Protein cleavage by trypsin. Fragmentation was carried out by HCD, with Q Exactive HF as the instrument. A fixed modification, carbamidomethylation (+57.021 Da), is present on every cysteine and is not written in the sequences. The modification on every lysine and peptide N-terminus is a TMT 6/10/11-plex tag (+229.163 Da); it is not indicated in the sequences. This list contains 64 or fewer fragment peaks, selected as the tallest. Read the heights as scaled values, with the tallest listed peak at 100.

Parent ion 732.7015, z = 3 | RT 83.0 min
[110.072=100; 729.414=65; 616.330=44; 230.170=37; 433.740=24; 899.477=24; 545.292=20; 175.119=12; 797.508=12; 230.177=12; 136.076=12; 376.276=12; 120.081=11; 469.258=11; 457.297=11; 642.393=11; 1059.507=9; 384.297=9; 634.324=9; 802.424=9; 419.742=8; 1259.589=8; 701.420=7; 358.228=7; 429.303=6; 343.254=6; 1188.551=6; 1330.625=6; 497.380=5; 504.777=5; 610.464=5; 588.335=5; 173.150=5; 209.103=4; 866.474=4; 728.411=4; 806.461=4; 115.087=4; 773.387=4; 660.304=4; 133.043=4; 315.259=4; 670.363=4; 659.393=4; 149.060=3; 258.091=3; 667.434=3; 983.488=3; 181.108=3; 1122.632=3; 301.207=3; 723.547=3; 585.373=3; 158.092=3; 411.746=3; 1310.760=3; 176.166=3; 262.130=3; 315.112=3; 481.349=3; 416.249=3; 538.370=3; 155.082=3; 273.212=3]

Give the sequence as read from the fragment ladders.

The precursor m/z of 732.7015 at charge 3+ translates to a neutral mass of 2195.083 Da.

y ions in order from the C-terminus, measured from water plus a proton (19.018):
y1 175.119: +156.101 = R
y(n) 585.373: +410.254 = unidentified residues
y(n) 642.393: +57.020 = G
y(n) 802.424: +160.031 = C(+57.02)
y(n) 899.477: +97.053 = P
y(n) 1059.507: +160.030 = C(+57.02)
y(n) 1188.551: +129.044 = E
y(n) 1259.589: +71.038 = A
y(n) 1330.625: +71.036 = A
Step from the last y ion to MH+: 865.46 = unidentified residues

Starting from a proton (1.007), the b series reads from the N-terminus:
b1 416.249: +415.242 = W with the terminal +229.16
b2 545.292: +129.043 = E
b3 616.330: +71.038 = A
b4 729.414: +113.084 = L/I
b5 866.474: +137.060 = H

These singly charged ions give only part of the sequence: WEALHAAECPCG<410.254>R. I and L are not distinguished.

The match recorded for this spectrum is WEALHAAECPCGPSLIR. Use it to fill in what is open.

410.254: PSLI, 410.253 by calculation
The whole peptide comes to 2195.082 Da, against 2195.083 measured.

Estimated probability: 99%
Assignments: {"110.072": "immonium H", "133.043": "immonium C(cam)", "155.082": "internal GP", "158.092": "y1-NH3", "175.119": "y1", "181.108": "internal HA-CO", "209.103": "internal HA", "230.170": "tag ion", "258.091": "internal CP", "315.112": "internal PCG", "416.249": "b1", "433.740": "b5^2", "469.258": "b6^2", "504.777": "b7^2", "545.292": "b2", "585.373": "y5", "588.335": "a3", "616.330": "b3", "642.393": "y6", "701.420": "a4", "729.414": "b4", "802.424": "y7", "866.474": "b5", "899.477": "y8", "1059.507": "y9", "1188.551": "y10", "1259.589": "y11", "1330.625": "y12"}
Probable co-eluting peptide: IQTSFYELPTDSHASLR (3+, m/z 732.05): b4 659.393, y6 670.363, b5 806.461, y9 983.488